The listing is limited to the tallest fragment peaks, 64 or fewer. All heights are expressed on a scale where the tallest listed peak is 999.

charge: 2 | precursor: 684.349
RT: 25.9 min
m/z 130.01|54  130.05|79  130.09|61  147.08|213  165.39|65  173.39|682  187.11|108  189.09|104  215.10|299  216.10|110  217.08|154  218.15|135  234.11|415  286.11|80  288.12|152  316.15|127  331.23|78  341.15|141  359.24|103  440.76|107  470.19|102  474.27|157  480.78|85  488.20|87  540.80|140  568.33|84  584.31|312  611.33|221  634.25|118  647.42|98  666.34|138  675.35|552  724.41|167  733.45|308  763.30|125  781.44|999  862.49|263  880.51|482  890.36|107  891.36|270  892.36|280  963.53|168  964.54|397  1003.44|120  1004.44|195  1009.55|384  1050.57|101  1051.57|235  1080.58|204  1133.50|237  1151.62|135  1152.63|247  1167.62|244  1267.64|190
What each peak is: y3+ 359.24, y4+ 474.27, y5+ 611.33, y6+ 724.41, y7+ 781.44, y8+ 880.51, y8++ 440.76, y9+ 1009.55, y10+ 1080.58, y10++ 540.80, y11+ 1167.62, y11++ 584.31, b3+ 288.12, b5+ 488.20, y8-H2O+ 862.49, b4-H2O+ 341.15, b5-H2O+ 470.19, p-H2O++ 675.35
Suggested sequence: EASAEVGLHDLAR
Posterior probability: 0.99
Chemical formula: C57H94N18O21 | Cleavages seen: 9 of 12 | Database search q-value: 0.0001 | Protein match: 4-hydroxy-3-methylbut-2-enyl diphosphate reductase (ispH, A0A0D8FRX4) | Protein positions: 321-333 | Observed mass: 1366.683 Da | Order not shown by the fragments: E1-A2, L11-R13

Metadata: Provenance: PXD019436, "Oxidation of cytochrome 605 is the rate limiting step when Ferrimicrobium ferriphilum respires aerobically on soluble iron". Species sampled: Ferrimicrobium acidiphilum DSM 19497. The sample: run type: fraction series; strain: DSM 19497; material: cells; fraction: basic reverse phase fraction 05. The protease here was trypsin. Fragmentation: HCD; instrument: Orbitrap Fusion.